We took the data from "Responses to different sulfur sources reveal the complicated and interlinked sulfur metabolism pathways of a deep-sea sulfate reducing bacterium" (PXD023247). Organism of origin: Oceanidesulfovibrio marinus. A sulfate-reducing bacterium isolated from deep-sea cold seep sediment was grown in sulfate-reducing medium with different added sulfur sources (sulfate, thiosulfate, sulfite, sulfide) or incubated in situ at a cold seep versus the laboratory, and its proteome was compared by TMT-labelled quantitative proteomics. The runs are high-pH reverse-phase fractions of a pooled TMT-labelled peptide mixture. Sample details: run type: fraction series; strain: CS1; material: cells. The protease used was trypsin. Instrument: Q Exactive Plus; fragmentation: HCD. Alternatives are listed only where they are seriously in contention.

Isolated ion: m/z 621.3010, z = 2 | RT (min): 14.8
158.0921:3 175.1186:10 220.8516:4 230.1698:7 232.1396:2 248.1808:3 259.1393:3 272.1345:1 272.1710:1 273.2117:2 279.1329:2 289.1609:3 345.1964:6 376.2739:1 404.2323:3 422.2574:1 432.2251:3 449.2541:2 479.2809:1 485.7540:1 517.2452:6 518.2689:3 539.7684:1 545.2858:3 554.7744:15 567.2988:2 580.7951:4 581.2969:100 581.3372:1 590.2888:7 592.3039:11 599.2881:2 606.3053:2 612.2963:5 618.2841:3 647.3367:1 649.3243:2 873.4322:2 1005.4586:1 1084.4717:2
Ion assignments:
* 175.12 = y1 +R
* 592.30 = y5
* 345.20 = b1 +(+229.16)-D
* 432.23 = b2 +S
* 158.09 = y1-NH3
* 259.14 = y2-NH3
* 404.23 = a2
* 612.30 = p-H2O++
* 230.17 = tag ion
Top hit: (+229.16)-DSW(+31.99)NTTTR 90%
Mods: a TMT 6/10/11-plex tag on the N-terminus and dioxidation on W3 | Molecular formula: C48[13C]4H81N14[15N]O20 | Theoretical neutral mass: 1240.5887 Da | Mass error: -1.0 ppm | Cleavages seen: 4 of 7 | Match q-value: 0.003 | From protein: GAK system ATP-grasp enzyme (DQK91_12535, A0A6P1ZIP2) | Position in protein: 208-215 | Taxon: Oceanidesulfovibrio marinus | Observed mass: 1240.587 Da | Order not shown by the fragments: N4-T7